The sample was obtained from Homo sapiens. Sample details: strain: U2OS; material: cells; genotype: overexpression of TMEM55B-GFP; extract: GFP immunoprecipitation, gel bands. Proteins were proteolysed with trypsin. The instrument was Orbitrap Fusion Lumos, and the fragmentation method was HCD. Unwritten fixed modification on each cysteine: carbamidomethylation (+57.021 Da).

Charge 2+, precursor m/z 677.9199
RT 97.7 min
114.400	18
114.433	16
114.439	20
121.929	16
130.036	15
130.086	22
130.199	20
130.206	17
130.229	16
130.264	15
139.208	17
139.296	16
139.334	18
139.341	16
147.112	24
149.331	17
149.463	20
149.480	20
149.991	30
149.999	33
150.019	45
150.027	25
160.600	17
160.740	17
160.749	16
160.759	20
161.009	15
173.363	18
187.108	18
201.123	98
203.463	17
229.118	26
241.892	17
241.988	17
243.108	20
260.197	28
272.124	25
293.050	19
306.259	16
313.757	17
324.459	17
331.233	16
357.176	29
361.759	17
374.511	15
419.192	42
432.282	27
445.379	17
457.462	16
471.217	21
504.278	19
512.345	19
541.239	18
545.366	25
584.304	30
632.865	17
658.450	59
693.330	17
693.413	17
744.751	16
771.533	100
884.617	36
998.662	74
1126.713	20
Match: N(deam)LQNLLILTAIK, 99%
Mods: deamidation on N1
Elemental formula: C62H111N15O18
Monoisotopic mass: 1353.8232 Da
Error: +1.5 ppm
Bond coverage: 10 of 11
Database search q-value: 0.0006
Neutral mass: 1353.825 Da
Order not fixed by the main ion series: N1-L2
Matched peaks:
114.400	18 n/a
114.433	16 n/a
114.439	20 n/a
121.929	16 n/a
130.036	15 n/a
130.086	22 y1-NH3
130.199	20 n/a
130.206	17 n/a
130.229	16 n/a
130.264	15 n/a
139.208	17 n/a
139.296	16 n/a
139.334	18 n/a
139.341	16 n/a
147.112	24 y1
149.331	17 n/a
149.463	20 n/a
149.480	20 n/a
149.991	30 n/a
149.999	33 n/a
150.019	45 n/a
150.027	25 n/a
160.600	17 n/a
160.740	17 n/a
160.749	16 n/a
160.759	20 n/a
161.009	15 n/a
173.363	18 n/a
187.108	18 n/a
201.123	98 a2
203.463	17 n/a
229.118	26 b2
241.892	17 n/a
241.988	17 n/a
243.108	20 internal QN
260.197	28 y2
272.124	25 n/a
293.050	19 n/a
306.259	16 n/a
313.757	17 n/a
324.459	17 n/a
331.233	16 y3
357.176	29 b3
361.759	17 n/a
374.511	15 n/a
419.192	42 n/a
432.282	27 y4
445.379	17 n/a
457.462	16 n/a
471.217	21 b4
504.278	19 n/a
512.345	19 n/a
541.239	18 n/a
545.366	25 y5
584.304	30 b5
632.865	17 n/a
658.450	59 y6
693.330	17 n/a
693.413	17 n/a
744.751	16 n/a
771.533	100 y7
884.617	36 y8
998.662	74 y9
1126.713	20 y10